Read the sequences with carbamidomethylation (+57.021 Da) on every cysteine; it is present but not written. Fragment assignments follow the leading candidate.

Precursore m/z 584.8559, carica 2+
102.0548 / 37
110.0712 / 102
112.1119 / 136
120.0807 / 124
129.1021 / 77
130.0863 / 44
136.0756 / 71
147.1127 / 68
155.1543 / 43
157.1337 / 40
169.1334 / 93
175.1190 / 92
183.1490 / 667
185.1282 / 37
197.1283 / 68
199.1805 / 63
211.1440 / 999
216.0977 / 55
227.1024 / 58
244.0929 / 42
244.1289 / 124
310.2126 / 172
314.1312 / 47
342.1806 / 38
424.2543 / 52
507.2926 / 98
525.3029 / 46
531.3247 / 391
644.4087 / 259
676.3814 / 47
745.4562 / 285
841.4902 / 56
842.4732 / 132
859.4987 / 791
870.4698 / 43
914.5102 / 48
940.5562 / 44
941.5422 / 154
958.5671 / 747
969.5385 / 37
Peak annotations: a1 (112.11) | y1 (175.12) | a2 (183.15) | b2 (211.14) | int(NT) (216.10) | b3 (310.21) | b4 (424.25) | b5-18 (507.29) | b5 (525.30) | y5 (531.32) | y6 (644.41) | y7 (745.46) | y8-18 (841.49) | y8-17 (842.47) | y8 (859.50) | y9-18 (940.56) | y9-17 (941.54) | y9 (958.57)
Suggested sequence: [Delta:H(2)C(2)]-LAVNTIGSLVR
Est. probability: 0.85
Competing matches: anything else 0.15
Modifications: an acetaldehyde adduct on the N-terminus | Calculated monoisotopic mass: 1167.6976 Da | Share of listed intensity explained: 79% | Bonds covered: 6 of 10 | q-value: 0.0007 | Measured neutral mass: 1167.697 Da

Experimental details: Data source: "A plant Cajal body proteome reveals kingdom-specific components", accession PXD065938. Taxon: Nicotiana benthamiana. Recorded for this sample: material: leaf nuclear fractions and isolated Cajal bodies; extract: fluorescence-activated sorted nuclei and particles, crosslink reversed; method: label-free, Orbitrap Exploris 480, top20 HCD; pooled peak list. Digested with trypsin. Fragments with a clear isotope pattern were recalculated as singly charged ions.